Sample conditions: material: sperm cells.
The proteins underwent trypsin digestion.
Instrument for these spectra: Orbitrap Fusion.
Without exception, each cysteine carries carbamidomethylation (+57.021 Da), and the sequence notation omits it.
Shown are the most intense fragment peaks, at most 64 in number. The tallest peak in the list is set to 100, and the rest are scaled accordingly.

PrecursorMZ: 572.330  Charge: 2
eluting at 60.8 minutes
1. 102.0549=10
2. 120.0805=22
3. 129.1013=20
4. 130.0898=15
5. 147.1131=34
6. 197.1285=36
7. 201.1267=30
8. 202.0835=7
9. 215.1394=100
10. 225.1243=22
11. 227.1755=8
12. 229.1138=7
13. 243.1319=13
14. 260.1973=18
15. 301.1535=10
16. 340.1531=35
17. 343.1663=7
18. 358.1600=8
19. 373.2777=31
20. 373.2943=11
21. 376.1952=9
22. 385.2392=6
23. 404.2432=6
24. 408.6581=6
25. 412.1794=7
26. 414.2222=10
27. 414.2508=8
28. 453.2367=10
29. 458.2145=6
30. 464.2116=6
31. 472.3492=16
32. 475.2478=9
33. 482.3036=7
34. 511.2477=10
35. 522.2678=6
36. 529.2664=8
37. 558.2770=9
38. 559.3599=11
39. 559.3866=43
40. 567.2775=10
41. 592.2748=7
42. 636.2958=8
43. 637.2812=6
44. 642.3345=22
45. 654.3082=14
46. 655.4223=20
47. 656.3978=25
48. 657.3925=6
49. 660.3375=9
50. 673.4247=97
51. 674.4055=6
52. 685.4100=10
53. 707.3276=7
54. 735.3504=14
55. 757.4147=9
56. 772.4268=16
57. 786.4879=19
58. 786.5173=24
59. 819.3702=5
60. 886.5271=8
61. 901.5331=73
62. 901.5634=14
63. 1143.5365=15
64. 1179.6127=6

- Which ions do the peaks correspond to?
  147.1131 → y1
260.1973 → y2
373.2777 → y3
472.3492 → y4
559.3866 → y5
673.4247 → y6
786.5173 → y7
901.5331 → y8
243.1319 → b2
358.1600 → b3
129.1013 → y1-H2O
655.4223 → y6-H2O
656.3978 → y6-NH3
385.2392 → y7-NH3²⁺
225.1243 → b2-H2O
340.1531 → b3-H2O
453.2367 → b4-H2O
567.2775 → b5-H2O
654.3082 → b6-H2O
102.0549 → a1
215.1394 → a2
202.0835 → int NS
227.1755 → int LL

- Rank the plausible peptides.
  {"ELDLNSVLLK": "99%"}

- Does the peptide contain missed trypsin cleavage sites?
  None were missed.

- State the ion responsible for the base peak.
  The peak at m/z 215.1394 comes from a2, that is, the first 2 residues (EL), charge 1+, minus CO.

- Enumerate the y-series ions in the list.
  y1, y2, y3, y4, y5, y6, y7 and y8.